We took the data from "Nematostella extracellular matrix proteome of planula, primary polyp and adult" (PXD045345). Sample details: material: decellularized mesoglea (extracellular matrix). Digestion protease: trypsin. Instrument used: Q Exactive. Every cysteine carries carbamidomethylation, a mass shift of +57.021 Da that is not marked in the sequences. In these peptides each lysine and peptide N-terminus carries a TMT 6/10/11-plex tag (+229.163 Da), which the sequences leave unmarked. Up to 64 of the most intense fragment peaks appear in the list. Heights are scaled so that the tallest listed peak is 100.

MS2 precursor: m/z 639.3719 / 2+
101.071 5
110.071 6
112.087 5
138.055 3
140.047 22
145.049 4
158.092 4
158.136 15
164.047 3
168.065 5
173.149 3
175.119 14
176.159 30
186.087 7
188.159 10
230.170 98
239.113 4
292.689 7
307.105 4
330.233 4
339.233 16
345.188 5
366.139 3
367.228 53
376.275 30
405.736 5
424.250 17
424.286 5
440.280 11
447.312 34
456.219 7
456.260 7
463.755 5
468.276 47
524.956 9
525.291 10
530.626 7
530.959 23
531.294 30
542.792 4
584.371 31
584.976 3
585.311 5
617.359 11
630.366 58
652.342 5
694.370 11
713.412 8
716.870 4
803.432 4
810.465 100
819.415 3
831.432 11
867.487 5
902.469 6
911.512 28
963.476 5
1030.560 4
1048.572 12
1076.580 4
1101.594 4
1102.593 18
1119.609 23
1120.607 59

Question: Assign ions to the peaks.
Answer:
110.071	H immonium
230.170	intact tag
339.233	a(1)
367.228	b(1)
376.275	y(1)
405.736	y(5)++
440.280	a(2)
447.312	y(2)
456.260	y(6)++
468.276	b(2)
584.371	y(3)
630.366	precursor-H2O++
694.370	b(4)
713.412	y(4)
803.432	a(5)
810.465	y(5)
831.432	b(5)
902.469	b(6)
911.512	y(6)

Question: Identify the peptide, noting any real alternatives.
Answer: HTPEHAK (confidence 99%)

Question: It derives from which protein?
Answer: Sperm-associated antigen 6 (NEMVEDRAFT_v1g184716, A7S260), residues 366 to 372.